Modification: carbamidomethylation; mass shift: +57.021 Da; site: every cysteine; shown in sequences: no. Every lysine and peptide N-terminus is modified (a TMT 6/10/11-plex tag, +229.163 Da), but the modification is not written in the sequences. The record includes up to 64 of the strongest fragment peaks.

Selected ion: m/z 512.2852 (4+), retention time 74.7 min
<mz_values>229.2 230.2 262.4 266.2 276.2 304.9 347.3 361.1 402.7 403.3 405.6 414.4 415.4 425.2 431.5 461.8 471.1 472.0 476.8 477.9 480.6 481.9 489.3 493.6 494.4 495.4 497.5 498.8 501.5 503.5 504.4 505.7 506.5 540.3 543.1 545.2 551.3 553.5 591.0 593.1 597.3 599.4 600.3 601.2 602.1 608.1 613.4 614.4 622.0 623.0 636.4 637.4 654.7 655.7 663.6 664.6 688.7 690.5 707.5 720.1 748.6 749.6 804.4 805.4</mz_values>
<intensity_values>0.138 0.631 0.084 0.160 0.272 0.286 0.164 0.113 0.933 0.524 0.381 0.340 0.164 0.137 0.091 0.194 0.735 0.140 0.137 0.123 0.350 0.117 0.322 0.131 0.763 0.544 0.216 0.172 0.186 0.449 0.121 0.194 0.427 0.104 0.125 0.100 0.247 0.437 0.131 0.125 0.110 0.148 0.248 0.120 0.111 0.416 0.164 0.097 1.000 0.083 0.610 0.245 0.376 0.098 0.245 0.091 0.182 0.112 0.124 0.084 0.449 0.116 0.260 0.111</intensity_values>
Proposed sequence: ALHGLQQQHPAFSGVAR
ID confidence: high
Modifications: only the fixed ones
Calculated mass: 2045.1122 Da
Share of listed intensity explained: 43%
Cleavages seen: 10 of 16
Protein match: Nucleolar protein 6 (NOL6, Q9H6R4)
Organism: Homo sapiens
Residues the ladder does not order: A1-L2, S13-R17
What each peak is: 229.2 y2-NH3; 276.2 b3(2+); 304.9 b4(2+); 402.7 y8(2+); 414.4 b2; 425.2 b6(2+); 471.1 y9(2+) or b11(3+); 489.3 y5; 551.3 b3; 553.5 b8(2+); 599.4 y11(2+); 622.0 b9(2+); 636.4 y6; 637.4 y6 iso1; 663.6 y12(2+); 707.5 y7; 720.1 y13(2+); 748.6 y14(2+); 804.4 y8; 805.4 y8 iso1

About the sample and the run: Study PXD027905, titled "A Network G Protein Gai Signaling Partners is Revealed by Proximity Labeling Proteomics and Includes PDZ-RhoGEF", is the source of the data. The sample was obtained from Homo sapiens. Protein digestion was performed with trypsin. These are CID spectra acquired on Orbitrap Fusion. Fragment masses are of low resolution, good to about 0.5 m/z.